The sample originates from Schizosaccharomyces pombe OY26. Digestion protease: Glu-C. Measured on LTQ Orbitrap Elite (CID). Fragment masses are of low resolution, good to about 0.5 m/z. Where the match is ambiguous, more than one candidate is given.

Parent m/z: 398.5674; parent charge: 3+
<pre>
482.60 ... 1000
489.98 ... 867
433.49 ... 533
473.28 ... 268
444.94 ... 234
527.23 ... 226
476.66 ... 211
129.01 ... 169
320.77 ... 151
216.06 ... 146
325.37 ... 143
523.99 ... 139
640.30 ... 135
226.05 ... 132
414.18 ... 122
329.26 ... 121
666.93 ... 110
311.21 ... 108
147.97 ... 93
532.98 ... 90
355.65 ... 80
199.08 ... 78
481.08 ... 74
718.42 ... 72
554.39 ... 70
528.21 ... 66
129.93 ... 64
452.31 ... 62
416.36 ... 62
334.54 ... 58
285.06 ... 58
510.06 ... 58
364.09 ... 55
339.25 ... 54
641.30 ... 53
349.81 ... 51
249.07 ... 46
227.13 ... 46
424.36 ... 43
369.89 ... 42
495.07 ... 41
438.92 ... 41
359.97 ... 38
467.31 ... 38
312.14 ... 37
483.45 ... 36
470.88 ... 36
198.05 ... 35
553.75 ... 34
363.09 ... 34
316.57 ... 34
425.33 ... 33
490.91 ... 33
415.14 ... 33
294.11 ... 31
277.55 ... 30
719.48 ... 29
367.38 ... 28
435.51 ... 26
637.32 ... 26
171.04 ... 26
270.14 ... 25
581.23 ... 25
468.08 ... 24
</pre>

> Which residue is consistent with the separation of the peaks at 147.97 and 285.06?
Observed 137.09, residue mass 137.06, matched to histidine (H).

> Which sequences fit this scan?
SKIPKLIEHE (confidence 99%)

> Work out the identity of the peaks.
y1 = 147.97; y2 = 285.06; y3 = 414.18; y4 = 527.23; y5 = 640.30; y5++ = 320.77; y7++ = 433.49; y8++ = 489.98; b2 = 216.06; b3 = 329.26; b5 = 554.39; b9++ = 523.99; b2-NH3 = 199.08; b3-H2O = 311.21; b6-H2O++ = 325.37; y3 isotope = 415.14; y4 isotope = 528.21; y5 isotope = 641.30

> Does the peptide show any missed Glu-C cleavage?
After E8; 1 in total.

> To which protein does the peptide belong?
Uncharacterized oxidoreductase C26F1.07 (SPAC26F1.07, Q10494), residues 227 to 236.

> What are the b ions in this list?
b2, b3, b5 and b9.

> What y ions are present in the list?
y1, y2, y3, y4, y5, y7 and y8.